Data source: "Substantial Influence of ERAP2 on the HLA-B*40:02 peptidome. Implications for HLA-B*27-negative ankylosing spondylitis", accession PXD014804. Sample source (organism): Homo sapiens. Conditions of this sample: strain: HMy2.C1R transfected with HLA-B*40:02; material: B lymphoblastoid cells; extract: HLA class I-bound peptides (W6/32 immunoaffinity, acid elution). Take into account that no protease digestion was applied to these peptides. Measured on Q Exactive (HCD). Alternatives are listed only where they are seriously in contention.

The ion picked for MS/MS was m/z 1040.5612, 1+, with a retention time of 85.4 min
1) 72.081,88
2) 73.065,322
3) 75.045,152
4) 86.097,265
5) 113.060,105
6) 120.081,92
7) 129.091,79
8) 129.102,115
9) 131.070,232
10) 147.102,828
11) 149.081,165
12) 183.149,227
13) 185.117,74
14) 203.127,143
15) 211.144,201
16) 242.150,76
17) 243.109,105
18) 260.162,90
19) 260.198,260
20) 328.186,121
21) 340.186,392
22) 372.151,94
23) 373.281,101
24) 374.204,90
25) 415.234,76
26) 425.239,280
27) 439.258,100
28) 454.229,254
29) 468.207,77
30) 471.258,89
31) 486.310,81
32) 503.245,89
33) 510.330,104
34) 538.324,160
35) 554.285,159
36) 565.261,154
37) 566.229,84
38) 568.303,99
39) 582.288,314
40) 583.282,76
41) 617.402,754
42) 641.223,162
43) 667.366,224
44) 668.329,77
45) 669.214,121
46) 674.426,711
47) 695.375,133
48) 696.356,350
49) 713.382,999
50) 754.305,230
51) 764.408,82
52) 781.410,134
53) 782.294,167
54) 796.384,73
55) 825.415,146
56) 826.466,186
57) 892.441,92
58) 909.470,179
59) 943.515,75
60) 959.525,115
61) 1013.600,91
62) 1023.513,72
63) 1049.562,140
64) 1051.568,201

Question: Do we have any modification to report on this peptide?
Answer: No.

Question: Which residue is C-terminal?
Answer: L/I, leucine or isoleucine.

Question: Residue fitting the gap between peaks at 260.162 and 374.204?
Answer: The gap equals 114.042 and corresponds to asparagine (N), which has a residue mass of 114.043.

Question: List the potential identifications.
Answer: VDLPIENQL
Confidence: 0.99
Other contenders: -

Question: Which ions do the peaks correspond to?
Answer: 260.162 = y2; 374.204 = y3; 503.245 = y4; 713.382 = y6; 826.466 = y7; 328.186 = b3; 425.239 = b4; 538.324 = b5; 667.366 = b6; 781.410 = b7; 909.470 = b8; 242.150 = y2-H2O; 695.375 = y6-H2O; 696.356 = y6-NH3; 892.441 = b8-NH3; 510.330 = a5; 340.186 = internal-PIE; 372.151 = internal-ENQ; 439.258 = internal-DLPI; 454.229 = internal-PIEN; 582.288 = internal-PIENQ; 72.081 = immonium V; 86.097 = immonium L/I

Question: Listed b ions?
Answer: b3, b4, b5, b6, b7 and b8.